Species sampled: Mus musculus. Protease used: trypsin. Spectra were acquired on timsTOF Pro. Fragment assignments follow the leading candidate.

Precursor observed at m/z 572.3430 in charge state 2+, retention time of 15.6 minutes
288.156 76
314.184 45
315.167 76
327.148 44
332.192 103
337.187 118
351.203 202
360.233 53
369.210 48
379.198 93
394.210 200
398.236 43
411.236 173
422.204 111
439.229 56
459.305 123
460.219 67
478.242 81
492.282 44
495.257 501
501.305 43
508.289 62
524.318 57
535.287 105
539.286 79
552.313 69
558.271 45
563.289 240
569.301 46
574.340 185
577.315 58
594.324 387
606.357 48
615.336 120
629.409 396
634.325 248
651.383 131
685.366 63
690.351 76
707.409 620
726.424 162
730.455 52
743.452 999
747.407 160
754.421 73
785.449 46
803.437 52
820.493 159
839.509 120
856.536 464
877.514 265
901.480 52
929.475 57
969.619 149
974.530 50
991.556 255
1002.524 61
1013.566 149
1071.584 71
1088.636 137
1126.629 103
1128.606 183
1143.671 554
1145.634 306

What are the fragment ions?
y(3) (360.233), y(4) (459.305), y(6) (629.409), y(7) (743.452), y(8) (856.536), y(9) (969.619), b(3) (288.156), y(7)-17 (726.424), y(8)-17 (839.509)

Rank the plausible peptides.
SSLINGLVGRK (0.99)
Probable second peptide in the scan: GPNGLLVYQGK/2 at m/z 573.32, with y(3) (332.192), b(5) (439.229), y(4) (495.257), b(6) (552.313), y(5) (594.324), b(7) (651.383), y(6) (707.409), y(7) (820.493), y(8) (877.514), y(9) (991.556)